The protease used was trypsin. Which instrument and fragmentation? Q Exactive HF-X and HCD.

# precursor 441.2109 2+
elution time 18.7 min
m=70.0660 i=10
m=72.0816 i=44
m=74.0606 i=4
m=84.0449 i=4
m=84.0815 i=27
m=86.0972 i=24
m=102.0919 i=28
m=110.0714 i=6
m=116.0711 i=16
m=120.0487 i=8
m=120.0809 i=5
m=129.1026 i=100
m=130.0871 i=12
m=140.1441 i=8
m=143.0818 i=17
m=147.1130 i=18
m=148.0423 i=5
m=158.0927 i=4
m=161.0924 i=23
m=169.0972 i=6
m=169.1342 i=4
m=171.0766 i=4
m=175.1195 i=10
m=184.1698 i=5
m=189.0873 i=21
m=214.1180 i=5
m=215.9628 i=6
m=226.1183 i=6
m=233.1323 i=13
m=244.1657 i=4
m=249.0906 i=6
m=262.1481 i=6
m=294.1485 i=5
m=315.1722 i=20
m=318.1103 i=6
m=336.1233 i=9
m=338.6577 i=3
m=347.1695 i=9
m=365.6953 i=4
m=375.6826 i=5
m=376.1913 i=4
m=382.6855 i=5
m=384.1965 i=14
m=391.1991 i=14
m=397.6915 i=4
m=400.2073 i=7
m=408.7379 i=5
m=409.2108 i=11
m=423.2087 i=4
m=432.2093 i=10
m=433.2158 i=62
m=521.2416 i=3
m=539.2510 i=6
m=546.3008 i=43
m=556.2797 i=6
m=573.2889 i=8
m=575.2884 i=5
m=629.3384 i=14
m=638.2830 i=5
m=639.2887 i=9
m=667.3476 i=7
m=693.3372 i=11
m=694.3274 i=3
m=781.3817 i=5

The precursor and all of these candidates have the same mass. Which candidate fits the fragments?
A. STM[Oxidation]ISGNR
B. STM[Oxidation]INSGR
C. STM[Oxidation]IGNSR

STM[Oxidation]IGNSR, candidate C.

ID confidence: 0.99
Peak annotations: 74.0606 (immonium T) | 86.0972 (immonium L/I) | 158.0927 (y1-NH3) | 161.0924 (a2) | 171.0766 (b2-H2O) | 175.1195 (y1) | 189.0873 (b2) | 262.1481 (y2) | 315.1722 (y6-CH4SO²⁺) | 318.1103 (b3-H2O) | 336.1233 (b3) | 338.6577 (y6-NH3²⁺) | 347.1695 (y6²⁺) | 365.6953 (y7-CH4SO²⁺) | 376.1913 (y3) | 397.6915 (y7²⁺) | 409.2108 (p-CH4SO²⁺) | 432.2093 (p-H2O²⁺) | 433.2158 (y4) | 546.3008 (y5) | 629.3384 (y6-CH4SO) | 693.3372 (y6)